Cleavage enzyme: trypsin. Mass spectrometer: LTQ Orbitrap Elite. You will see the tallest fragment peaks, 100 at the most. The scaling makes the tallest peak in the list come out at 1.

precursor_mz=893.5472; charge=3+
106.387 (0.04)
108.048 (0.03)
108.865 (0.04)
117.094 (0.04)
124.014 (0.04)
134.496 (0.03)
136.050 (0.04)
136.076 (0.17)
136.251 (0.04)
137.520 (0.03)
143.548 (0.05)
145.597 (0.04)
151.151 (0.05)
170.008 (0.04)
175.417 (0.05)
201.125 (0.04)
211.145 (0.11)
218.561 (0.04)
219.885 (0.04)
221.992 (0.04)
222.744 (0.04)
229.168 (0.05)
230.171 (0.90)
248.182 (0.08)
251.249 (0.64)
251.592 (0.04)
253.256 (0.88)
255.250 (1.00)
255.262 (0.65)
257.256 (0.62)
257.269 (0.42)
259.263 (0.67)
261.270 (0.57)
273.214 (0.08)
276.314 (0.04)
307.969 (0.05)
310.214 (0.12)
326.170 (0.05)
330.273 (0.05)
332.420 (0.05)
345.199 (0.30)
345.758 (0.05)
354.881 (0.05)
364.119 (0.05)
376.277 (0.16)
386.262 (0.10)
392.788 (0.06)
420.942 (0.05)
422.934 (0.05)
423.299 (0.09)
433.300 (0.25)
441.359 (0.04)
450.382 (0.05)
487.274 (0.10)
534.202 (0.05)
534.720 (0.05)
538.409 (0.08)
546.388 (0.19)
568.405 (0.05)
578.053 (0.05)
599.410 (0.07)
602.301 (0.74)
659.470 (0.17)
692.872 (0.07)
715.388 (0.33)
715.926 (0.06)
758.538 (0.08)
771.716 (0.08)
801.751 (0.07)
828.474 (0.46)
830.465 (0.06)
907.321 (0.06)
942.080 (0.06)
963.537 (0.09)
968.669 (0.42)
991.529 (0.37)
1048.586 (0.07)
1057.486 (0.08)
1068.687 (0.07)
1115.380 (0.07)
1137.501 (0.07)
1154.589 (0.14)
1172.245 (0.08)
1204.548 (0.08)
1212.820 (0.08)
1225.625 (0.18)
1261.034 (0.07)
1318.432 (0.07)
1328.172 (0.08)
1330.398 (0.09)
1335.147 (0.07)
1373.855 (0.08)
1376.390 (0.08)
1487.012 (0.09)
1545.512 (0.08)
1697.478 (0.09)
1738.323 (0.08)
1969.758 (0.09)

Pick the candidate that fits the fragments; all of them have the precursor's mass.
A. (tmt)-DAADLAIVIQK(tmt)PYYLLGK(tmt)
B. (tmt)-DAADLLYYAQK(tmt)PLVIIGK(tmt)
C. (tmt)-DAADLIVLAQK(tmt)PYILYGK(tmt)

Select B ((tmt)-DAADLLYYAQK(tmt)PLVIIGK(tmt)).

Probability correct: 99%
Matched peaks:
imm Y	136.076
tag ion	230.171
internal PLV	310.214
b1	345.199
y1	376.277
internal PLVI	423.299
y2	433.300
b3	487.274
y3	546.388
internal K(tmt)PL	568.405
b4	602.301
y4	659.470
b5	715.388
y5	758.538
b6	828.474
a7	963.537
y7	968.669
b7	991.529
b8	1154.589
b9	1225.625